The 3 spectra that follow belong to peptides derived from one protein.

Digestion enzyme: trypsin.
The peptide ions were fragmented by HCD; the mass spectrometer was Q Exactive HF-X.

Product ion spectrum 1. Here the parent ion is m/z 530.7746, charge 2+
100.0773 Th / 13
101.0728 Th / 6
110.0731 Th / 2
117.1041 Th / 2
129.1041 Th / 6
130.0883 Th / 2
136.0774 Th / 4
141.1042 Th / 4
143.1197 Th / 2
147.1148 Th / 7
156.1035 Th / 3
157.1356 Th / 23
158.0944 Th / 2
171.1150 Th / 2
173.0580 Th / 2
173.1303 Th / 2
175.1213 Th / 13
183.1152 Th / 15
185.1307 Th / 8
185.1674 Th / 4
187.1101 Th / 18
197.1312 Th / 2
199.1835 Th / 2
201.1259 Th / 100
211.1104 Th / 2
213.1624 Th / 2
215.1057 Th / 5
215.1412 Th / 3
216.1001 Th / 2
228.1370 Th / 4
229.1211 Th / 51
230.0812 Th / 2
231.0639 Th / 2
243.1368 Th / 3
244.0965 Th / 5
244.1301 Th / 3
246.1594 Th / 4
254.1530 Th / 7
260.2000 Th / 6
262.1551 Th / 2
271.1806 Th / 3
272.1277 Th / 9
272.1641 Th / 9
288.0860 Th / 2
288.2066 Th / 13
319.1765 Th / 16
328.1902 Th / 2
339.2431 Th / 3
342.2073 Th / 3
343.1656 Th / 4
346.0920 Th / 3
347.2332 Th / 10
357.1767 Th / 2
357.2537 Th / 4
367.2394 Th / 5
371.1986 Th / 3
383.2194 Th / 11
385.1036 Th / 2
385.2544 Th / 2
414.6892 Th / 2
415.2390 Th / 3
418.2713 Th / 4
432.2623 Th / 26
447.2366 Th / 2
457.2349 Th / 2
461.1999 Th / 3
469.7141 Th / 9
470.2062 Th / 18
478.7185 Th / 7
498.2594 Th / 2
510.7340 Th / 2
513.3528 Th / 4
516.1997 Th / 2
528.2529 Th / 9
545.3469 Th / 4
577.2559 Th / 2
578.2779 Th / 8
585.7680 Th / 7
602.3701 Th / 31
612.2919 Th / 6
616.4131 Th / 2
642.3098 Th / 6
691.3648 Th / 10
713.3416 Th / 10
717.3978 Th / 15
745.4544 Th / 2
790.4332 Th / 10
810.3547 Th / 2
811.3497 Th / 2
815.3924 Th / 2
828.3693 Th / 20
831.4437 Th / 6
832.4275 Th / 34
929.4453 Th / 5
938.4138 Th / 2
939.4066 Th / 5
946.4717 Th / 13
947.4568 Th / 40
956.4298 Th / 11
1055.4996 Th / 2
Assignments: 175.1213 y(1) +R, 262.1551 y(2) +S, 319.1765 y(3) +G, 432.2623 y(4) +L, 545.3469 y(5) +I, 602.3701 y(6) +G, 717.3978 y(7) +D, 832.4275 y(8) +N(+0.98), 947.4568 y(9) +D, 229.1211 b(2) +ID, 516.1997 b(5) +N(+0.98)DG, 158.0944 y(1)-17, 415.2390 y(4)-17, 815.3924 y(8)-17, 929.4453 y(9)-18, 211.1104 b(2)-18, 201.1259 a(2), 143.1197 int GI-28, 171.1150 int GI, 173.0580 int DG, 231.0639 int DN(+0.98), 288.0860 int N(+0.98)DG, 346.0920 int DN(+0.98)D
Match: IDN(+0.98)DGILGSR (0.98)

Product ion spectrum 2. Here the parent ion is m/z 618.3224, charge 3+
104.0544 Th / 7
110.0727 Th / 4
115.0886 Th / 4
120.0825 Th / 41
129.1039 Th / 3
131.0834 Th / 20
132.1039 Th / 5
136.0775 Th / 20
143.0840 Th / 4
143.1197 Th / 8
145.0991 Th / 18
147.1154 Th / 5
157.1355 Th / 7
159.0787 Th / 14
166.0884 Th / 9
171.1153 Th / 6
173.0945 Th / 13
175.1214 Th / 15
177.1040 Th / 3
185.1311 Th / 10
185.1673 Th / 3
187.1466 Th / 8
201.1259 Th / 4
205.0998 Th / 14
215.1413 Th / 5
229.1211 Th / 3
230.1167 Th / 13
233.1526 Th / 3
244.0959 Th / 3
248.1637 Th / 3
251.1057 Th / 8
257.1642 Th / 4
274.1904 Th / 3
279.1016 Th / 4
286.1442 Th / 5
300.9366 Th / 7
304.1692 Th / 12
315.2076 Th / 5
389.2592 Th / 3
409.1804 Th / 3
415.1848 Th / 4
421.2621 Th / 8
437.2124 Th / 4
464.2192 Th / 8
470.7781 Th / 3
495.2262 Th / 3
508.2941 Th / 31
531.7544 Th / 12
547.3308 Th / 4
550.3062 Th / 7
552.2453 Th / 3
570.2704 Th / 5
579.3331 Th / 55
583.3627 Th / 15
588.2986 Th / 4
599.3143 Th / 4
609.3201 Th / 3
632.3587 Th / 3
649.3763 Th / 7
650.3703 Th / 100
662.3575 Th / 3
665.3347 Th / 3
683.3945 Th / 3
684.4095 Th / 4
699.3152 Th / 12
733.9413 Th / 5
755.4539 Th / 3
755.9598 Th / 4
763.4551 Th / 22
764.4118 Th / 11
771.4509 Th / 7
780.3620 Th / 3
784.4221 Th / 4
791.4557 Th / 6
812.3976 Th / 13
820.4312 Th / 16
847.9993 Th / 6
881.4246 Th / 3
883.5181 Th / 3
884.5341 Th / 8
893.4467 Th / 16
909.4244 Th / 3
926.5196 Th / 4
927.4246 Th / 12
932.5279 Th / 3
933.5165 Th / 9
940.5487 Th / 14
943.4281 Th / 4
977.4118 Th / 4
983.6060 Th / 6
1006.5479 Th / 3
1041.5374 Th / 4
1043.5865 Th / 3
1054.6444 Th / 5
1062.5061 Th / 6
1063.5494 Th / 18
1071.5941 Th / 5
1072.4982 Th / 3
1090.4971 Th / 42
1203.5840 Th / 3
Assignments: 175.1214 y(1) +R, 274.1904 y(2) +V, 421.2621 y(3) +F, 508.2941 y(4) +S, 579.3331 y(5) +A, 650.3703 y(6) +A, 763.4551 y(7) +I, 926.5196 y(8) +Y, 205.0998 b(2) +FG, 570.2704 b(5) +LDH, 699.3152 b(6) +E, 812.3976 b(7) +I, 927.4246 b(8) +N(+0.98), 464.2192 b(8)(2+), 1090.4971 b(9) +Y, 1203.5840 b(10) +I, 257.1642 y(2)-17, 632.3587 y(6)-18, 909.4244 b(8)-18, 177.1040 a(2), 1062.5061 a(9), 115.0886 int AA-28, 131.0834 int AS-28, 143.0840 int AA, 143.1197 int GL-28, 157.1355 int IA-28, 159.0787 int AS, 171.1153 int GL, 185.1311 int IA, 201.1259 int LD-28, 229.1211 int LD, 230.1167 int AAS, 251.1057 int N(+0.98)Y-28, 279.1016 int N(+0.98)Y, 286.1442 int GLD, 495.2262 int LDHE, 110.0727 Imm-H, 120.0825 Imm-F, 136.0775 Imm-Y
Match: FGLDHEIN(+0.98)YIAASFVR (0.99)

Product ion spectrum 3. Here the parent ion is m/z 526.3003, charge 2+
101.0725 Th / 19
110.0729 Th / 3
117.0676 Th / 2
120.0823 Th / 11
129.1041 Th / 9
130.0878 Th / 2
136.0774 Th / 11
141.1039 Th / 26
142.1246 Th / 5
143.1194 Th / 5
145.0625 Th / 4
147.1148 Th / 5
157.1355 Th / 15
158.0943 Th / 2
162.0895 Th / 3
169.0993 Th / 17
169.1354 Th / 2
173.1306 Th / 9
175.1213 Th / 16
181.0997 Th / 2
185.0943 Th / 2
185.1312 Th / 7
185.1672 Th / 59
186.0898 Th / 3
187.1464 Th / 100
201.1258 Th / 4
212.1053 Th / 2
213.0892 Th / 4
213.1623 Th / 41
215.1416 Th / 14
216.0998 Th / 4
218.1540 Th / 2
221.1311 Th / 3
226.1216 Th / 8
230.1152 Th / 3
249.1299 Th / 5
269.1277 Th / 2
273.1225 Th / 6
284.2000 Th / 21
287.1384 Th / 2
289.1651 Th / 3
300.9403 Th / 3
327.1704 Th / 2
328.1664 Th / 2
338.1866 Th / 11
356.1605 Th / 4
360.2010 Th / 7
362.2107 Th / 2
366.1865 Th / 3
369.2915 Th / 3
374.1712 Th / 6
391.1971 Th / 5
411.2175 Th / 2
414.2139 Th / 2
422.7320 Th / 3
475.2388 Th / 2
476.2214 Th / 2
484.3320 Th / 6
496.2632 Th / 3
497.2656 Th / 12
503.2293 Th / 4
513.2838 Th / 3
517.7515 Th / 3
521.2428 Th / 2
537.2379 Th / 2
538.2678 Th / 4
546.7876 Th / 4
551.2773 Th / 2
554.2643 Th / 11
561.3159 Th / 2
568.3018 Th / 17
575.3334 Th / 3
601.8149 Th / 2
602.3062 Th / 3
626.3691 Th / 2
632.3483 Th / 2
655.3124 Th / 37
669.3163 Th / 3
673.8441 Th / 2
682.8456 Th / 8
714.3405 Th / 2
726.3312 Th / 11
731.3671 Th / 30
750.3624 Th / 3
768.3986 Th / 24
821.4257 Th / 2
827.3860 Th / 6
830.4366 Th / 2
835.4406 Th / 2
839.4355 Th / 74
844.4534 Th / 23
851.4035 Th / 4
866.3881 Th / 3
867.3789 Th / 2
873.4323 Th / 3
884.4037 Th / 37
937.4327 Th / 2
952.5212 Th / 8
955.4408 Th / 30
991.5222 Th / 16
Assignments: 175.1213 y(1) +R, 391.1971 y(3) +SE, 554.2643 y(4) +Y, 655.3124 y(5) +T, 768.3986 y(6) +I, 839.4355 y(7) +A, 952.5212 y(8) +L, 213.1623 b(2) +VL, 284.2000 b(3) +A, 158.0943 y(1)-17, 287.1384 y(2)-17, 374.1712 y(3)-17, 537.2379 y(4)-17, 821.4257 y(7)-18, 411.2175 y(7)-18(2+), 185.1672 a(2), 136.0774 Imm-Y
Match: VLAITYSER (0.99)

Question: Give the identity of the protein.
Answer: Pyruvate kinase (pyk, A0AB35G0F5, Leuconostoc gelidum).

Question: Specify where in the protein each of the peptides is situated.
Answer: IDNDGILGSR (147-156), FGLDHEINYIAASFVR (181-196), VLAITYSER (398-406).

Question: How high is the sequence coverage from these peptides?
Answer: A total of 35 of 473 residues (7%).